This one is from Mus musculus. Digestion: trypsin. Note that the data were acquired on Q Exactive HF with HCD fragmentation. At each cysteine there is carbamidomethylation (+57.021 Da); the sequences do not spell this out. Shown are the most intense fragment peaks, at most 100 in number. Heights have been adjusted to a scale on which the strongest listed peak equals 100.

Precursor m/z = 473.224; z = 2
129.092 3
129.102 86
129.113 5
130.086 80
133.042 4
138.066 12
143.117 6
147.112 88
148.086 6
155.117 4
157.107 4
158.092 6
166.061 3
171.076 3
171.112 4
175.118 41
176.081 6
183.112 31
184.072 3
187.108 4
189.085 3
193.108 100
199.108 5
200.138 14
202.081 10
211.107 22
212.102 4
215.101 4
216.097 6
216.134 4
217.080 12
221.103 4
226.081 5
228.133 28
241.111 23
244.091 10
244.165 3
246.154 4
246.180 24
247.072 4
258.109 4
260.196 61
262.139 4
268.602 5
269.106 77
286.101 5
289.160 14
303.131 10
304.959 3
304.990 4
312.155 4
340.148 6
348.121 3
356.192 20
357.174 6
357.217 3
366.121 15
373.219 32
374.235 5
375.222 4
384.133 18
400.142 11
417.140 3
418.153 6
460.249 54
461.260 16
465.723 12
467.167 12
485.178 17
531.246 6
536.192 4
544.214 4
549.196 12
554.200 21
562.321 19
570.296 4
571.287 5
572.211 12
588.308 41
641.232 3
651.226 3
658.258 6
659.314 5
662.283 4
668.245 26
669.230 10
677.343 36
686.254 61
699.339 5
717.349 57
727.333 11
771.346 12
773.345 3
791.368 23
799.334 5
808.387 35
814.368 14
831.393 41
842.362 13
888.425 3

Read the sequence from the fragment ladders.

From precursor m/z 473.224 and charge 2+, the neutral mass comes to 944.433 Da.

y ladder, starting at 19.018 for water plus a proton, read from the C-terminus:
y1 147.112: +128.094 = K
y2 260.196: +113.084 = L/I
y3 374.235: +114.039 = N
y5 562.321: +188.086 = tentatively S + T, order unknown
y6 677.343: +115.022 = D
y7 808.387: +131.044 = M
Delta mass, final y ion to intact peptide (MH+): 137.05 = H

b series, read from the N-terminus, beginning at a proton (1.007):
b2 269.106: +268.099 = tentatively H + M, order unknown
b3 384.133: +115.027 = D
b4 485.178: +101.045 = T
b5 572.211: +87.033 = S
b6 686.254: +114.043 = N
b7 799.334: +113.080 = L/I
Gap between the last b ion and the whole peptide (MH+, less water): 128.10 = K

Spectrum assigned to HMDTSNIK (calc. 944.439 Da). These steps cannot tell L from I.

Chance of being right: 0.99
Marked peaks:
129.102 → y(1)-H2O
130.086 → y(1)-NH3
147.112 → y(1)
241.111 → a(2)
260.196 → y(2)
269.106 → b(2)
303.131 → TSN internal
348.121 → MDT internal
357.217 → y(3)-NH3
366.121 → b(3)-H2O
374.235 → y(3)
384.133 → b(3)
418.153 → DTSN internal
467.167 → b(4)-H2O
485.178 → b(4)
544.214 → a(5)
554.200 → b(5)-H2O
562.321 → y(5)
572.211 → b(5)
658.258 → a(6)
668.245 → b(6)-H2O
669.230 → b(6)-NH3
677.343 → y(6)
686.254 → b(6)
771.346 → a(7)
799.334 → b(7)
808.387 → y(7)
Likely interfering peptide: LNEQSPTR (2+, m/z 472.74): y(1) 175.118, b(2) 228.133, b(3) 357.174, y(3) 373.219, y(4) 460.249, y(5) 588.308, y(6) 717.349, y(7) 831.393